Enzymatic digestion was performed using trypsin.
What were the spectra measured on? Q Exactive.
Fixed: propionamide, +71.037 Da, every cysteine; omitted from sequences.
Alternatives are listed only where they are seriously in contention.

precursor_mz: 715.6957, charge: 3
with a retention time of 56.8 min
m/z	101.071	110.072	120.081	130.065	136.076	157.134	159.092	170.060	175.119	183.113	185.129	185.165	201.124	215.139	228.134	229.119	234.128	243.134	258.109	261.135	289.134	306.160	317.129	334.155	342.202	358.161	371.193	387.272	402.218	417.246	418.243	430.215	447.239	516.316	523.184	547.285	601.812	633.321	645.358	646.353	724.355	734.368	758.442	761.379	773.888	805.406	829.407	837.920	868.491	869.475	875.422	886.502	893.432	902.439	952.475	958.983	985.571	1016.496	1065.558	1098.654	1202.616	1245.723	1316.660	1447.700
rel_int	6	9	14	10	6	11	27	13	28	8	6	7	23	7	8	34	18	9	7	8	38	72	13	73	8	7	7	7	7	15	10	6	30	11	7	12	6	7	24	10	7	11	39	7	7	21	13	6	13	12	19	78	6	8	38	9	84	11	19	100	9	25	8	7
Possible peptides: {"IDLEQVMNHLFATTDLER": "99%"}
Elemental formula: C93H149N25O31S | Precursor mass error: +3.8 ppm | Matched intensity: 29% | Measured neutral mass: 2144.065 Da | Stretches of unproven order: T14-D15, L16-E17
Fragment assignments: 175.119 (y1 +R), 417.246 (y3 +LE), 633.321 (y5 +TD), 734.368 (y6 +T), 805.406 (y7 +A), 952.475 (y8 +F), 1065.558 (y9 +L), 1202.616 (y10 +H), 601.812 (y10^2), 1316.660 (y11 +N), 1447.700 (y12 +M), 724.355 (y12^2), 773.888 (y13^2 +V), 837.920 (y14^2 +Q), 902.439 (y15^2 +E), 958.983 (y16^2 +L), 1016.496 (y17^2 +D), 229.119 (b2 +ID), 342.202 (b3 +L), 829.407 (b7), 893.432 (y15-H2O^2), 201.124 (a2), 358.161 (internal-DLE), 371.193 (internal-LEQ), 101.071 (immonium Q), 110.072 (immonium H), 120.081 (immonium F)